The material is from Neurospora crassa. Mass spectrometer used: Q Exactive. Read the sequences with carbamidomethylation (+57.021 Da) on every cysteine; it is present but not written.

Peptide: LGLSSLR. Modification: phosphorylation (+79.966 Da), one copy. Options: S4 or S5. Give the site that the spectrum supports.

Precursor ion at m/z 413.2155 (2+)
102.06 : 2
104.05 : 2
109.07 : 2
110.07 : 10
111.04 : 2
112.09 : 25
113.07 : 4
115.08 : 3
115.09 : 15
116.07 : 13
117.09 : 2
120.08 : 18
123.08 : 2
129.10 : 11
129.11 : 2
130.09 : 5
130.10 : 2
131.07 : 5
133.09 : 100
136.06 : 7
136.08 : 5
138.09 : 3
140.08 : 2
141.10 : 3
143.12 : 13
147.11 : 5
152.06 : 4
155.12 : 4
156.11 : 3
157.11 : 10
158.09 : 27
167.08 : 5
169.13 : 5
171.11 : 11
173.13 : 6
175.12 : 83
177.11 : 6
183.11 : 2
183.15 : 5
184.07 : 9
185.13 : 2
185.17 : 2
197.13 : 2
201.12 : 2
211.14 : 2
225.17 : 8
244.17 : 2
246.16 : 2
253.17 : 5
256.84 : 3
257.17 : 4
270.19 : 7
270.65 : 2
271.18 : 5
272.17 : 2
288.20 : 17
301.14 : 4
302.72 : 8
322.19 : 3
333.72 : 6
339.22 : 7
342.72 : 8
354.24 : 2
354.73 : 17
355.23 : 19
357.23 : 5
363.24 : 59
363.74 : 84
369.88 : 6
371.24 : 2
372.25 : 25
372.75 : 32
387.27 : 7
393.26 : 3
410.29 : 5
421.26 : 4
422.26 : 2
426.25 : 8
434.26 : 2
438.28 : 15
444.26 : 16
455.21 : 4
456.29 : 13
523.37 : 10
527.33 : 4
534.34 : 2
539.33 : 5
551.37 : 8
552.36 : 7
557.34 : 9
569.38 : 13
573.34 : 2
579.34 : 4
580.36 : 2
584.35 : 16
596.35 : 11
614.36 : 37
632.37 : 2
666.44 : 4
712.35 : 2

S5 carries the modification: LGLSS[+79.9663]LR. Putting the modification on S5 matches b4 at 371.24 and y3 at 455.21; putting it on S4 does not.

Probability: 95%
Peak assignments: immonium R-NH3 (112.09) | immonium R (129.11) | a2 (143.12) | y1-H2O (157.11) | y1-NH3 (158.09) | b2 (171.11) | y1 (175.12) | y2-H2O (270.19) | y2-NH3 (271.18) | y2 (288.20) | y3-H3PO4 (357.23) | b4 (371.24) | y4-H3PO4 (444.26) | y3 (455.21) | y5-H3PO4 (557.34) | y6-H3PO4 (614.36) | y6 (712.35)